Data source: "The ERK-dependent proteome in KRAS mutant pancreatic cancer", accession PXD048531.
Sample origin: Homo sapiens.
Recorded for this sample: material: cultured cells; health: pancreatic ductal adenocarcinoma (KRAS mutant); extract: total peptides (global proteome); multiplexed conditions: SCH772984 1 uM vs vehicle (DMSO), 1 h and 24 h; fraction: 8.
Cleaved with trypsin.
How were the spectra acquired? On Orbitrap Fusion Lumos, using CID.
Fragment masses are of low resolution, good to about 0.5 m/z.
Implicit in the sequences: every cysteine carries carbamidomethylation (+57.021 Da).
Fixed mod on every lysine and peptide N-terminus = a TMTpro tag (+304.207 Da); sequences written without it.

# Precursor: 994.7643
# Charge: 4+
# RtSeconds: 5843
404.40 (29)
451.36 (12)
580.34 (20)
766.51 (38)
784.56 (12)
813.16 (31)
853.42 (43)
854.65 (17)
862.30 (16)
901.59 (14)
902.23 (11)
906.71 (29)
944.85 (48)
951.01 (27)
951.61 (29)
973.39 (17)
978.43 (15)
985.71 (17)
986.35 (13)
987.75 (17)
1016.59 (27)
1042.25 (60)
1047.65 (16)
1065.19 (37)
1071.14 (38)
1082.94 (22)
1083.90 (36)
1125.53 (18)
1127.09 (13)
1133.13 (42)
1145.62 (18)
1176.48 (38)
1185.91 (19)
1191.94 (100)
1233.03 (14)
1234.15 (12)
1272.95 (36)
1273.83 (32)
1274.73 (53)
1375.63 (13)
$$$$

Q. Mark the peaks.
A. 404.40 is b1, 451.36 is y1, 580.34 is y2, 766.51 is y4, 784.56 is b5, 813.16 is b12^2, 853.42 is y5, 901.59 is b22^3, 906.71 is y13^2, 944.85 is b23^3, 951.61 is y22^3, 987.75 is b24^3, 1016.59 is y6, 1042.25 is b25^3, 1047.65 is b16^2, 1065.19 is y25^3, 1071.14 is b26^3, 1125.53 is b8, 1133.13 is b28^3, 1145.62 is y7, 1176.48 is y18^2, 1191.94 is y29^3, 1233.03 is b20^2, 1274.73 is y8, 1375.63 is y9

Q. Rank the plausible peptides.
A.
* VPLVAPEDLRDDIIENAPTTHTEEYSGEEK, probability 99%

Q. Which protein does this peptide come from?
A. Protein arginine N-methyltransferase 5 (PRMT5, O14744), residues 155 to 184.

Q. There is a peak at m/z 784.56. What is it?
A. The ion observed at m/z 784.56 is b5. It represents the first 5 residues (VPLVA), charge 1+.